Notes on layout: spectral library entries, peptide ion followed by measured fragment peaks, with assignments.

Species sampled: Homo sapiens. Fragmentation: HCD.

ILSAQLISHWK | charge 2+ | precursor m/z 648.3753
101.071/23 = imm(Q)
102.055/6
110.071/20 = imm(H)
120.080/41
127.086/8
129.102/23 = y1-H2O
130.086/14 = y1-NH3
131.081/9 = int. SA-CO
136.075/27
143.118/10
147.112/20 = y1
159.076/8 = int. SA
159.091/13 = imm(W)
169.133/6
173.128/7 = int. LS-CO
175.119/29
183.113/6 = int. LS-H2O
197.128/7
199.180/100 = a2
200.102/8 = int. AQ
201.122/14 = int. LS
212.101/6
213.086/8
215.138/6
225.097/8 = int. SH
226.118/8
227.175/42 = b2
228.133/6
230.112/41
242.149/6 = int. QL
244.166/6
249.121/6
262.118/7
287.134/13 = int. SAQ
288.202/10
296.196/8 = b3-H2O
314.207/9 = b3
324.145/7 = int. HW
333.191/18 = y2
338.180/7 = int. ISH
362.206/6
365.180/6
400.218/14 = int. LSAQ
411.175/8 = int. SHW
447.747/7 = y7-NH3²⁺
470.250/18 = y3
513.302/8 = b5
535.293/11 = y9²⁺
557.281/34 = y4
658.385/8
670.366/19 = y5
719.380/15
737.404/7
748.366/6
783.449/21 = y6
894.486/8 = y7-NH3
895.466/11
911.504/10 = y7
923.484/11
939.455/6
982.546/11 = y8
1069.575/57 = y9
1071.596/6
1182.659/6 = y10
Est. probability: 0.99

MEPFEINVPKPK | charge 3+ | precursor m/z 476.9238
120.081/78 = imm(F)
122.061/8
129.103/41 = y1-H2O
129.111/3
130.087/7 = y1-NH3
136.076/4
140.071/4
143.118/2
147.113/13 = y1
159.092/2
167.082/4
170.063/13
183.150/3
186.092/2
188.074/62
197.129/3 = int. VP
198.058/3
199.181/13
215.139/3
217.134/60 = int. PF-CO
226.155/78 = y2-H2O
228.134/8 = int. IN
230.133/2
233.096/55 = a2
243.080/3 = b2-H2O
244.063/4
244.166/100 = y2
245.129/29 = int. PF
249.123/8 = int. FE-CO
261.091/29 = b2
267.118/7
267.149/38
277.119/14 = int. FE
295.145/7
333.192/3
339.167/3
356.161/3 = int. EPF-H2O
364.221/7
372.260/3 = y3
374.171/41 = int. EPF
450.741/5
451.300/4 = y4-H2O
454.973/7
459.265/3
468.246/4
469.314/68 = y4
485.207/3
487.257/10 = int. PFEI
561.277/18
568.380/4 = y5
584.273/11
601.294/13 = int. PFEIN
632.238/3
660.345/27
682.428/25 = y6
700.364/9 = int. PFEINV
701.380/4
727.432/13
795.511/14 = y7
807.427/3
906.542/3 = y8-H2O
924.550/12 = y8
1071.627/9 = y9
1073.649/3
Est. probability: 0.99

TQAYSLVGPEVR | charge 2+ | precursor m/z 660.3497
119.082/30
129.066/3
136.076/5 = imm(Y)
157.061/6
173.128/5 = int. SL-CO
174.087/15
175.119/7 = y1
184.072/4
195.076/20
201.123/6 = int. SL
202.082/24
202.118/5 = a2
212.102/6 = b2-H2O
215.139/4
230.113/95 = b2
243.134/6
269.159/3
270.145/4
274.187/17 = y2
279.145/4
283.140/5 = b3-H2O
284.124/7 = b3-NH3
287.171/4
294.147/7
297.156/13
298.138/5
301.150/61 = b3
315.166/22
322.139/5 = int. AYS
330.166/3
344.192/4
391.164/6
408.190/14
417.214/4
436.218/8 = a4
444.208/4
464.213/5 = b4
483.257/10 = y4-NH3
491.260/7
500.284/15 = y4
533.229/3
540.281/6 = y5-NH3
555.259/13
557.304/86 = y5
562.300/6
626.297/18
646.315/5 = b6-H2O
656.372/58 = y6
664.331/3 = b6
725.361/6
769.455/29 = y7
789.361/12
812.392/16
856.488/78 = y8
876.391/29
923.419/4
941.436/16
987.426/6
1005.434/22
1019.550/62 = y9
1054.514/6
1072.568/3 = y10-H2O
1090.588/100 = y10
1118.519/8
Est. probability: 0.99

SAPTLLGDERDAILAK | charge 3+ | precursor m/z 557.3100
120.081/6
129.102/29 = y1-H2O
130.086/24 = y1-NH3
131.082/71 = a2
147.113/40 = y1
159.076/29 = b2
171.113/36 = int. LG
181.097/27 = int. PT-H2O
187.144/17 = int. TL-CO
199.108/34 = int. PT
199.181/6
200.139/10 = y2-H2O
215.140/10 = int. TL
218.150/42 = y2
294.181/25 = int. PTL-H2O
312.191/24 = int. PTL
331.234/21 = y3
341.218/5
397.280/6
425.276/6 = int. PTLL
458.267/99 = y8²⁺
504.619/90 = y14³⁺
515.355/7 = y5
520.769/4 = b10²⁺
534.771/22
544.291/38 = y10²⁺
585.301/5
591.313/11
597.323/20 = int. PTLLGD
600.833/52 = y11²⁺
647.853/7
657.375/94 = y12²⁺
698.385/10
707.899/100 = y13²⁺
712.891/26
747.422/5 = y14-H2O²⁺
756.425/64 = y14²⁺
757.438/25
769.425/8
842.436/4
867.493/5
870.434/18
915.521/9 = y8
916.540/6
941.469/6
955.519/5
983.513/21
984.531/8
1054.547/7
1056.564/6
1068.536/13
1069.560/9 = y10-H2O
1084.567/10
1087.572/21 = y10
1096.597/8
1167.637/6
1181.612/17
1197.657/10
1200.655/13 = y11
1268.678/5
1269.681/6
1294.704/8
1365.724/4
1366.757/7
Est. probability: 0.99